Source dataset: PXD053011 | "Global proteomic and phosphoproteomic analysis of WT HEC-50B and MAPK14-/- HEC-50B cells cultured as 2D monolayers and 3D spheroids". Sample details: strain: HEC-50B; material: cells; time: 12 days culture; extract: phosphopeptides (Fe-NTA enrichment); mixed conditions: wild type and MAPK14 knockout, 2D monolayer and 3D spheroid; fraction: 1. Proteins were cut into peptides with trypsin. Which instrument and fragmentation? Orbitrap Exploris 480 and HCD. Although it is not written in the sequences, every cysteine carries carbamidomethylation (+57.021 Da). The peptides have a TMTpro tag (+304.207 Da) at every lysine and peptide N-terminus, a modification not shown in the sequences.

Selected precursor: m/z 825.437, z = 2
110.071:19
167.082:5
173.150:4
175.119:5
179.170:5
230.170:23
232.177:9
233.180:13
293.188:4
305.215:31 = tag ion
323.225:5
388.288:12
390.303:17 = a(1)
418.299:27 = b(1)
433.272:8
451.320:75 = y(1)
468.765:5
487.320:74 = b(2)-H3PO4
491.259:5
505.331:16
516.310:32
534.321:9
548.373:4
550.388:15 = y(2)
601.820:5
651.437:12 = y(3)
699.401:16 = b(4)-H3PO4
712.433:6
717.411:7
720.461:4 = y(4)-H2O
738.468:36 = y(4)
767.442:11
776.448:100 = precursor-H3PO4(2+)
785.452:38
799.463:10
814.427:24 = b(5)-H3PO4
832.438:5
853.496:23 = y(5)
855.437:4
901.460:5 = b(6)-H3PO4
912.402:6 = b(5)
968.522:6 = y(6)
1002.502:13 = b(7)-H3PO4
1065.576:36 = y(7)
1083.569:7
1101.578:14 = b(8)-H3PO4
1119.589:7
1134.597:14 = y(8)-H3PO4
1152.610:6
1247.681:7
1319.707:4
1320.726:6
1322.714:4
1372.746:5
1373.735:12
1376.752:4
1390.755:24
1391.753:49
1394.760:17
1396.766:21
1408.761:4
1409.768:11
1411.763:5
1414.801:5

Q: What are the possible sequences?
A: LS(+79.97)PDDSTVK
Confidence: almost certain, 99%

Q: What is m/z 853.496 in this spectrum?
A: mz=853.496; ion=y(5); description=the last 5 residues (DSTVK), charge 1+

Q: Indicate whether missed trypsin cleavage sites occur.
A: None present.

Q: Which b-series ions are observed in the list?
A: b1 and b5.